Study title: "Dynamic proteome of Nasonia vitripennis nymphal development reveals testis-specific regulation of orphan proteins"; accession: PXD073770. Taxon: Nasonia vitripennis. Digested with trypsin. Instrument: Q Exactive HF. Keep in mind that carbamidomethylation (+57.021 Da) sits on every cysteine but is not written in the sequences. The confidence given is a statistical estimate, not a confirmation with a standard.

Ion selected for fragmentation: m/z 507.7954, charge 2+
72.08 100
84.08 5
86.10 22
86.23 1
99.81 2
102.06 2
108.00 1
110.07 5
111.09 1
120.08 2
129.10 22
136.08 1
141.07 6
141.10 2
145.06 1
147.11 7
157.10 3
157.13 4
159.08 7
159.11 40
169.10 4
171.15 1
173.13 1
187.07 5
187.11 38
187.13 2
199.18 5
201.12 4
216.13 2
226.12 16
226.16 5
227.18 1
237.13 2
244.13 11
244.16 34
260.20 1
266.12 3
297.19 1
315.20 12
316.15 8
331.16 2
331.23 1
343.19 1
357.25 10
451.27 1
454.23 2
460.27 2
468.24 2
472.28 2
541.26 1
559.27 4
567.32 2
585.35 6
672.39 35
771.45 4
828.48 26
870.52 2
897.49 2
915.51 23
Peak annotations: 72.08: imm V, 84.08: imm K-NH3, 86.10: imm L/I, 129.10: y(1)-H2O+, 145.06: int. SG, 147.11: y(1)+, 157.10: int. GV, 159.11: a(2)+, 169.10: b(2)-H2O+, 173.13: int. SL-CO, 187.11: b(2)+, 201.12: int. SL, 216.13: a(3)+, 226.12: b(3)-H2O+, 226.16: y(2)-H2O+, 244.13: b(3)+, 244.16: y(2)+, 315.20: a(4)+, 316.15: int. SLD, 331.16: int. SGVS, 343.19: b(4)+, 357.25: y(3)+, 472.28: y(4)+, 672.39: y(6)+, 771.45: y(7)+, 828.48: y(8)+, 915.51: y(9)+
Possible peptides:
* VSGVSLDLPK [near certain]
Elemental formula: C45H79N11O15
Theoretical neutral mass: 1013.5757 Da
Precursor error: +0.5 ppm
Explained intensity: 84%
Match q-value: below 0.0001
From protein: Dihydrolipoyl dehydrogenase (A0A7M7G3F1)
Measured neutral mass: 1013.576 Da